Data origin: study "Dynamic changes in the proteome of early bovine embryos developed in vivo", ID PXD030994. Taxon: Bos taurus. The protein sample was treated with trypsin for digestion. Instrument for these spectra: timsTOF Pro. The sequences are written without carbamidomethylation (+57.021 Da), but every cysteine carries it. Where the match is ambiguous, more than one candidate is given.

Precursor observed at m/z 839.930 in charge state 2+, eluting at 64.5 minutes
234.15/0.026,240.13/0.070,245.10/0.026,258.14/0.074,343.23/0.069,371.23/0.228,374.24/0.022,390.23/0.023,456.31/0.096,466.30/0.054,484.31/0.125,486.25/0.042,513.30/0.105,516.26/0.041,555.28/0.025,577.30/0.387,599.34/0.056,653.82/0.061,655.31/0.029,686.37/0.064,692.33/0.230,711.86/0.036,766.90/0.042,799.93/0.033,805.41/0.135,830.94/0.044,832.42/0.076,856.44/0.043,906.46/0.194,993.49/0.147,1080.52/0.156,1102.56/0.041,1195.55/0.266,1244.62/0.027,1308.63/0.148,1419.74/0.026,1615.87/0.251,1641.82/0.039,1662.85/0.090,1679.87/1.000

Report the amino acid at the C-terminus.
Lysine, symbol K.

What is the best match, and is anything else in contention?
GSLLIDSSTIDPM[Oxidation]VSK
Match confidence: high
Also possible: none

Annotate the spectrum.
234.15 y2, 240.13 b3-H2O, 258.14 b3, 343.23 a4, 371.23 b4, 456.31 a5, 466.30 b5-H2O, 484.31 b5, 513.30 y5-CH4SO, 577.30 y5, 599.34 b6, 686.37 b7, 692.33 y6, 805.41 y7, 856.44 b9-H2O, 906.46 y8, 993.49 y9, 1080.52 y10, 1102.56 b11, 1195.55 y11, 1244.62 y12-CH4SO, 1308.63 y12

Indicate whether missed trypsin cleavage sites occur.
Missed cleavages: none.

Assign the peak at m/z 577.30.
The ion at m/z 577.30 is y5, corresponding to the last 5 residues (PMVSK), charge 1+.